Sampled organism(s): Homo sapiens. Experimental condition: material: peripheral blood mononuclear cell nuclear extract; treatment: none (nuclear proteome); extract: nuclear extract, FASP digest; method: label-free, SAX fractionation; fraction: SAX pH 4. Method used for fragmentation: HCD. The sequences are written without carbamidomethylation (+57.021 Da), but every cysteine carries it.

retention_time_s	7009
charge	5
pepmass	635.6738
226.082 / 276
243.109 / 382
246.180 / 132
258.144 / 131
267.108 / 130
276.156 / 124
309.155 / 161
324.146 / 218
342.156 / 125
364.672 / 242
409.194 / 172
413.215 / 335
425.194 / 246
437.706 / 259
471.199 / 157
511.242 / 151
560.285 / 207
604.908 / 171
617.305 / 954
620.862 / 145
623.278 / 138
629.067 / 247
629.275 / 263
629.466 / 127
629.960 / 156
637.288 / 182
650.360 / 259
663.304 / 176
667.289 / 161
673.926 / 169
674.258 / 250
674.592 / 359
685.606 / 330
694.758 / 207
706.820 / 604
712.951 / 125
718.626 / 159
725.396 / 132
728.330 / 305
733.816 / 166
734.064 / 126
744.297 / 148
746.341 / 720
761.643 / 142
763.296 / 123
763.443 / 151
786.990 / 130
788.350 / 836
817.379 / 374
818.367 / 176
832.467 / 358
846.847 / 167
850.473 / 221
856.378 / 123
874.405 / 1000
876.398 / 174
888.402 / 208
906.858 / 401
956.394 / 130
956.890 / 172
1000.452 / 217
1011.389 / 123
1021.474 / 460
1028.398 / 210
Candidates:
1) NQTWHPEHFFCSHCGEVFGAEGFHEK (highly likely, 90%)
Modifications: only the fixed ones
Theoretical neutral mass: 3173.3297 Da
Precursor error: +0.9 ppm
Matched intensity: 49%
Backbone bonds with an ion: 12 of 25
Species: Homo sapiens
Measured neutral mass: 3173.333 Da
Order not shown by the fragments: N1-Q2, T3-H5, P6-H13, C14-E16, E25-K26
Peak annotations: 226.082 b2-NH3, 243.109 b2, 258.144 y2-H2O, 267.108 int. EH, 276.156 y2, 309.155 y5^2, 324.146 int. WH, 342.156 int. GFH, 364.672 y6-H2O^2, 409.194 y7^2, 413.215 y3, 425.194 int. TWH, 437.706 y8^2, 471.199 int. EGFH, 511.242 y9^2, 560.285 y4, 617.305 y5, 667.289 b5, 685.606 b16^3, 718.626 b17^3, 728.330 y6-H2O, 733.816 y13^2, 746.341 y6, 817.379 y7, 874.405 y8, 1021.474 y9